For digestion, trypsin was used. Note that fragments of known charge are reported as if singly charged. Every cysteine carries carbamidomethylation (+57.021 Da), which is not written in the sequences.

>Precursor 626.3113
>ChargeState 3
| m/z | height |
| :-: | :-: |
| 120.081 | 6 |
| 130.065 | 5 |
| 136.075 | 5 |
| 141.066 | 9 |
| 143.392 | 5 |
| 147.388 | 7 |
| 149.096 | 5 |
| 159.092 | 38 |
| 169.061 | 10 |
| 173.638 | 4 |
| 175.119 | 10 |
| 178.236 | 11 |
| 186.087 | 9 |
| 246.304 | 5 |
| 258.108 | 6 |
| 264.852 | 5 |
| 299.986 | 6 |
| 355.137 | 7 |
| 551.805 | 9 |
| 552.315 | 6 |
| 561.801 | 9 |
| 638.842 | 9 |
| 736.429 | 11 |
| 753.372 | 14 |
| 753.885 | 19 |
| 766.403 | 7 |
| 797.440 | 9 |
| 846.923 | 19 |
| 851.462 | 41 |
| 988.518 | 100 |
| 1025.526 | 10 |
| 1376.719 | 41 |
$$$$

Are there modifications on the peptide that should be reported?
No, nothing to report.

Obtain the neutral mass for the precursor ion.
By the relation M = (m/z − 1.00728) × 3, M is 1875.912 Da.

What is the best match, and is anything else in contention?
{"ANWETSSIHDLAYTLR": "99%"}

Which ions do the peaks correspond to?
ion	m/z
y1	175.119
y4	552.315
y6	736.429
y7	851.462
y8	988.518
y12	1376.719
y13 2+	753.372
b2	186.087
b2-NH3	169.061
b3-NH3	355.137
imm Y	136.075
imm W	159.092

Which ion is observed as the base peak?
You are looking at y8 at m/z 988.518, which corresponds to the last 8 residues (HDLAYTLR), charge 1+.

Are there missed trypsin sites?
Missed cleavages: none.

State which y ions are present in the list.
y1, y4, y6, y7, y8, y12 and y13.

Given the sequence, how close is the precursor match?
Calculated m/z 626.3111 implies an error of +0.3 ppm.